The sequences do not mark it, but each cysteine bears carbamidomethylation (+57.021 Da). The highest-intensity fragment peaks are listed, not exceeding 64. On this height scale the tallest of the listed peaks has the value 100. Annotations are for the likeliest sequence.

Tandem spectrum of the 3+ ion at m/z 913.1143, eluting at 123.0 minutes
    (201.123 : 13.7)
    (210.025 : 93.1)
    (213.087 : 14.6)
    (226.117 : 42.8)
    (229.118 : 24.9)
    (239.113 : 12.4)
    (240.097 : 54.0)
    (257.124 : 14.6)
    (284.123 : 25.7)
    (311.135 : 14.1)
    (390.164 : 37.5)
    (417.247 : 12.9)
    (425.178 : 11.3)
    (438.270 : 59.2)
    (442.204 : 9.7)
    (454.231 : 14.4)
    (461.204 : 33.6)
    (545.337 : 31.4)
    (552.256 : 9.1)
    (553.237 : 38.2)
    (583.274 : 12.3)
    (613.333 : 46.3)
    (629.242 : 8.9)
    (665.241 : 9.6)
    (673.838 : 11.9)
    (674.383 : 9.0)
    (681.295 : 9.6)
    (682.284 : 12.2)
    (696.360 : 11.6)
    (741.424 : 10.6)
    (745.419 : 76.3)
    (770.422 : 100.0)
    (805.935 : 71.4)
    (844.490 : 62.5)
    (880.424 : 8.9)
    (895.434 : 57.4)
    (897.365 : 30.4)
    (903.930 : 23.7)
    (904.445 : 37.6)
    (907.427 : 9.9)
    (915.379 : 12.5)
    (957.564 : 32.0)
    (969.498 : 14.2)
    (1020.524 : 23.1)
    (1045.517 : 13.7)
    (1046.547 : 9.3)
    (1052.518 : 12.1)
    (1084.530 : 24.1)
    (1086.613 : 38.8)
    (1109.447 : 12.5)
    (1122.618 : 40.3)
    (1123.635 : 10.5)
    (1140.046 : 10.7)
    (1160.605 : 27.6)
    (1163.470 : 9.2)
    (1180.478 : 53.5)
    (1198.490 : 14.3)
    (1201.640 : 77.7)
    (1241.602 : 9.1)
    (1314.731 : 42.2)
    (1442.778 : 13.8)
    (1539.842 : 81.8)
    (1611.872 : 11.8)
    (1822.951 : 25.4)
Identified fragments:
- 201.123: int LD-CO
- 213.087: int DP
- 226.117: int PQ
- 229.118: int LD
- 239.113: b2-H2O
- 240.097: b2-NH3
- 257.124: b2
- 284.123: int PDA
- 311.135: b3-NH3
- 417.247: y3
- 425.178: b4-NH3
- 442.204: b4
- 454.231: int PQLD
- 545.337: y4
- 552.256: b5-H2O
- 553.237: b5-NH3
- 583.274: int PQLDE
- 674.383: y5
- 681.295: b6-H2O
- 682.284: b6-NH3
- 745.419: y6
- 770.422: y13 2+
- 805.935: y14 2+
- 844.490: y7
- 897.365: b8-H2O
- 907.427: p-NH3 3+
- 915.379: b8
- 957.564: y8
- 969.498: y17 2+
- 1084.530: y19 2+
- 1086.613: y9
- 1109.447: b10-H2O
- 1140.046: y20-NH3 2+
- 1180.478: b11-H2O
- 1198.490: b11
- 1201.640: y10
- 1314.731: y11
- 1442.778: y12
- 1539.842: y13
- 1822.951: y16
Top hit: QQANQETDPDAPQLDELVAEKLER [99%]
PTMs: none; Molecular formula: C114H185N33O45; Matched intensity: 66%; Backbone bonds with an ion: 17 of 23; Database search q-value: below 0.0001; Protein match: N(Alpha)-acetyltransferase 15/16, isoform A (Naa15-16, Q9VWI2)

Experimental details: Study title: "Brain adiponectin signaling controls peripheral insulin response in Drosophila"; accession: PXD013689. Sample organism: Drosophila melanogaster. Experimental condition: material: whole larvae lysate; extract: anti-Myc immunoprecipitation. Digestion enzyme: trypsin. The measurements were made on Q Exactive.